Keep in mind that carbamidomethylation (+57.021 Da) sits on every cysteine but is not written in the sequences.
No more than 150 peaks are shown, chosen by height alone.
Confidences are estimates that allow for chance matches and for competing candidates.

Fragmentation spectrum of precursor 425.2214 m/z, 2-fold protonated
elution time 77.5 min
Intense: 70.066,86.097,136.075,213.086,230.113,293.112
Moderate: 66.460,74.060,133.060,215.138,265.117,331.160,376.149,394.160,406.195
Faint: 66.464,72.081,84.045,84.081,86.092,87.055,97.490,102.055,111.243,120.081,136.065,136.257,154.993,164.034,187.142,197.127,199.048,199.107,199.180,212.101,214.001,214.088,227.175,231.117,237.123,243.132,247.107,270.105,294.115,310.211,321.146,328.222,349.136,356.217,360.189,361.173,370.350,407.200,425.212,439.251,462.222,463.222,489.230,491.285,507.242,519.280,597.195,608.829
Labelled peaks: 133.06 [y1 +N], 230.11 [y2 +P], 331.16 [y3 +T], 293.11 [b2 +YE], 406.20 [b3 +I], 519.28 [b4 +L], 212.10 [y2-H2O], 213.09 [y2-NH3], 265.12 [a2], 491.29 [a4], 187.14 [internal-LT-CO], 197.13 [internal-LT-H2O], 199.11 [internal-TP], 199.18 [internal-IL-CO], 215.14 [internal-LT], 227.18 [internal-IL], 243.13 [internal-EI], 310.21 [internal-ILT-H2O], 328.22 [internal-ILT], 356.22 [internal-EIL], 70.07 [Imm-P], 74.06 [Imm-T], 84.05 [Imm-E-H2O], 86.10 [Imm-L/I], 87.06 [Imm-N], 102.06 [Imm-E], 136.08 [Imm-Y], 214.09 [y2-NH3 iso1], 231.12 [y2 iso1], 294.12 [b2 iso1], 407.20 [b3 iso1]
Peptide call: YEILTPN
Certainty: 0.95
Alternative assignments: none
Molecular formula: C39H60N8O13 | Calculated monoisotopic mass: 848.4280 Da | Precursor mass error: +0.3 ppm | Neutral mass: 848.428 Da | Order not fixed by the main ion series: Y1-E2

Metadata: The sample comes from Mus musculus. Recorded for this sample: strain: Pkd1 flox/flox; Pax8rtTA; TetOCre; material: primary kidney cell culture; extract: anti-Anks3 immunoprecipitate, 75 kDa gel band. Protein cleavage by trypsin. Run on Q Exactive Plus.